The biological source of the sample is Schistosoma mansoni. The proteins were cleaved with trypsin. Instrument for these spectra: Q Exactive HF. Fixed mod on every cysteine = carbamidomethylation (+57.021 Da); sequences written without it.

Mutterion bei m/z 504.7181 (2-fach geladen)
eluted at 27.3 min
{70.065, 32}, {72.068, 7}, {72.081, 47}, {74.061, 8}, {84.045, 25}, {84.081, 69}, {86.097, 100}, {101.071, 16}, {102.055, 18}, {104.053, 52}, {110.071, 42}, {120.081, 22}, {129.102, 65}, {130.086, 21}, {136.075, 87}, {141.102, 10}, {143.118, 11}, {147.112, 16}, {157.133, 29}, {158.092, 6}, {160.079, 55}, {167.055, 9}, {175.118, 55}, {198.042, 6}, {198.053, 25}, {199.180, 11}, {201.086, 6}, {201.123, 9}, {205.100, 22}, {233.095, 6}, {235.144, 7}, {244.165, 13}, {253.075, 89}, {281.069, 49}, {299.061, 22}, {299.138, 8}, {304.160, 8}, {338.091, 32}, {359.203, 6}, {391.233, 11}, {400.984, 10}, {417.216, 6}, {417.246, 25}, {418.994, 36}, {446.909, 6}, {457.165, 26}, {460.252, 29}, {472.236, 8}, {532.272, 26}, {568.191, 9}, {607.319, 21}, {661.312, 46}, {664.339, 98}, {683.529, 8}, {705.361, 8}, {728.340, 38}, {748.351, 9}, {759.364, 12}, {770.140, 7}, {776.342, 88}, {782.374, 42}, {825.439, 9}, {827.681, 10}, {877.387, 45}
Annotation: imm T at 74.061, imm E-H2O at 84.045, imm L/I at 86.097, imm E at 102.055, imm M at 104.053, y1-NH3 at 158.092, y1 at 175.118, a2 at 205.100, b2 at 233.095, y2 at 304.160, y3 at 417.246, y4 at 532.272, y5 at 661.312, y6 at 776.342, y7 at 877.387
Sequences that fit:
- MTDEDLER, 0.99
Molecular formula: C39H65N11O18S
Monoisotopic mass: 1007.4230 Da
Error: -1.3 ppm
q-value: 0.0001
Protein: Adducin related protein (G4V7X9)
Residues: 657-664
Taxon: Schistosoma mansoni
Residues whose order the peaks leave open: none